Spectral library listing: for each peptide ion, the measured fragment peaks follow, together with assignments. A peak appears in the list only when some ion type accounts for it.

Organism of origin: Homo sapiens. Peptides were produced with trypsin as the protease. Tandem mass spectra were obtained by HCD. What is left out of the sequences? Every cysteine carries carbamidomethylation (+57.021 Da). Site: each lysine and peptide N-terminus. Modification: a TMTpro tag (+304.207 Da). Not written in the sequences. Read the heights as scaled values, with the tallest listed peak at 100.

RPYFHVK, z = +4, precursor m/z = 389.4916
<pre>
110.071=100 <Imm-H>
120.081=11 <Imm-F>
231.162=6 <b1(2+)>
305.215=11 <cleaved tag>
361.220=11 <b3(2+)>
434.755=27 <b4(2+)>
451.321=64 <y1>
503.284=40 <b5(2+)>
550.389=16 <y2>
552.818=4 <b6(2+)>
704.406=3 <b3-17>
840.507=5 <a4>
868.501=6 <b4>
</pre>
Chance of being right: 99%

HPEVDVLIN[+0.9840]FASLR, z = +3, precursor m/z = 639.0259
<pre>
110.071=15 <Imm-H>
120.081=22 <Imm-F>
175.119=12 <y1>
199.108=12 <int. PE-28>
221.641=5 <b1(2+)>
227.103=16 <int. PE>
305.216=11 <cleaved tag>
326.171=6 <int. PEV>
334.689=40 <b3(2+)>
384.223=9 <b4(2+)>
414.280=18 <a1>
441.198=20 <int. PEVD>
441.736=100 <b5(2+)>
442.275=62 <b1>
446.272=5 <y4>
491.271=9 <b6(2+)>
593.340=47 <y5>
691.339=6 <y6-17>
708.366=47 <y6>
821.450=26 <y7>
882.466=17 <b5>
934.534=14 <y8>
1033.602=5 <y9>
1148.628=5 <y10>
</pre>
Chance of being right: 99%

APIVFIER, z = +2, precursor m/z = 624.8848
<pre>
120.081=55 <Imm-F>
158.092=11 <y1-17>
175.119=100 <y1>
287.134=11 <y2-17>
305.215=43 <cleaved tag>
310.212=32 <int. PIV>
348.257=20 <a1>
376.253=59 <b1>
457.280=24 <int. PIVF>
570.364=10 <int. PIVFI>
586.389=38 <b3>
685.457=51 <b4>
832.528=21 <b5>
856.492=10 <y7-17>
873.516=53 <y7>
</pre>
Chance of being right: 99%